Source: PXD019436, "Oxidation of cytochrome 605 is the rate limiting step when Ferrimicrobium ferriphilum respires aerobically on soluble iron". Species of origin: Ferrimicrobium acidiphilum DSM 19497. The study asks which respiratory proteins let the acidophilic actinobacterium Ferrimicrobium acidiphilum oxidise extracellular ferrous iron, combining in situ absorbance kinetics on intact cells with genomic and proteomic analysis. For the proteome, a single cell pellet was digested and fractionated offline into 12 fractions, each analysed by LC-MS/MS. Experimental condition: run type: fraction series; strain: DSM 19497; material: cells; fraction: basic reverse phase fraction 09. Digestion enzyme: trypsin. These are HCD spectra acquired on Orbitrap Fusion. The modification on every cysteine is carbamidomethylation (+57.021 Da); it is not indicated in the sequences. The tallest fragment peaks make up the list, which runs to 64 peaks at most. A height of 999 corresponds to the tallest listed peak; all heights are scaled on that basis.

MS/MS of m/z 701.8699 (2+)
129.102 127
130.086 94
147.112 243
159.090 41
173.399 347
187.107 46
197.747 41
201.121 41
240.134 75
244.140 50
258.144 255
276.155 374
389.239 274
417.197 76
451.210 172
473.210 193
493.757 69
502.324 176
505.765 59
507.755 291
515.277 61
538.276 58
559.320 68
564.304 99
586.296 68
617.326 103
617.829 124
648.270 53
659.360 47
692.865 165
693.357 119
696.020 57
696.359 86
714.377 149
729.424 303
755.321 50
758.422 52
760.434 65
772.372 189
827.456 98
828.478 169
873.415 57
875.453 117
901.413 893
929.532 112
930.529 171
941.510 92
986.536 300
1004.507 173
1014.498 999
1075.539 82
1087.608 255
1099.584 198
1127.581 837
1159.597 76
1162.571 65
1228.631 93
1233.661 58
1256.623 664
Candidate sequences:
1) SRNDLWEIIEK 99%
Mods: none | Calculated monoisotopic mass: 1401.7252 Da | Backbone bonds with an ion: 8 of 10 | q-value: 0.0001 | Protein: Daunorubicin/doxorubicin resistance ATP-binding protein DrrA (drrA1, A0A0D8FWB1) | Residues: 171-181 | Observed mass: 1401.725 Da | Order taken from the database: S1-R2, N3-D4
Labelled peaks:
147.11	y1
276.16	y2
389.24	y3
502.32	y4
930.53	y7
1159.60	y9
244.14	b2
473.21	b4
586.30	b5
772.37	b6
901.41	b7
451.21	b7^2
1014.50	b8
507.76	b8^2
1127.58	b9
1256.62	b10
129.10	y1-18
130.09	y1-17
258.14	y2-18
873.42	a7
1099.58	a9
1228.63	a10
692.87	parent-18^2
693.36	parent-17^2
159.09	W immonium